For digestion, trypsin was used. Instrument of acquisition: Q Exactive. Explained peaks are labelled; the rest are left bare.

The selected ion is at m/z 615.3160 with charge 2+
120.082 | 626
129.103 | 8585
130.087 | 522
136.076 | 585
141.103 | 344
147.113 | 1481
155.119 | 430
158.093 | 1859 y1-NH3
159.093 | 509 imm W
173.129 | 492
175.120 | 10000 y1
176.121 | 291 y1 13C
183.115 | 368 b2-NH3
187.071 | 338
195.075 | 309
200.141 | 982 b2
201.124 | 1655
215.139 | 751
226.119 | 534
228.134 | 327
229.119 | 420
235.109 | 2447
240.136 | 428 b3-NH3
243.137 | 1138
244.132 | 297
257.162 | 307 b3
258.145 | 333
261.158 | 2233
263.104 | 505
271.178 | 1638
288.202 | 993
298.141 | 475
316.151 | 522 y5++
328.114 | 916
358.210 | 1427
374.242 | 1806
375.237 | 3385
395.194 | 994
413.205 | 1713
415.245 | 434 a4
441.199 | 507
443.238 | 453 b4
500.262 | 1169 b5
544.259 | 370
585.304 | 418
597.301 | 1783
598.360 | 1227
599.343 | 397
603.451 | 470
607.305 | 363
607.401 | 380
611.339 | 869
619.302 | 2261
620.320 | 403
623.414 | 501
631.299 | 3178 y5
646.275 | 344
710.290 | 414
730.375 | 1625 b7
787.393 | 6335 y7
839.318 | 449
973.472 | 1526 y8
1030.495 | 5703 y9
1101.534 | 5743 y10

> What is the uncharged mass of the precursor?
Take the m/z, subtract 1.00728, multiply what remains by 2, and you get 1228.617 Da.

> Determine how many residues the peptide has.
It has 11 residues.

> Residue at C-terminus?
Arginine, i.e. R.

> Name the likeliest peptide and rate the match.
KAGWGVMTSHR - 99%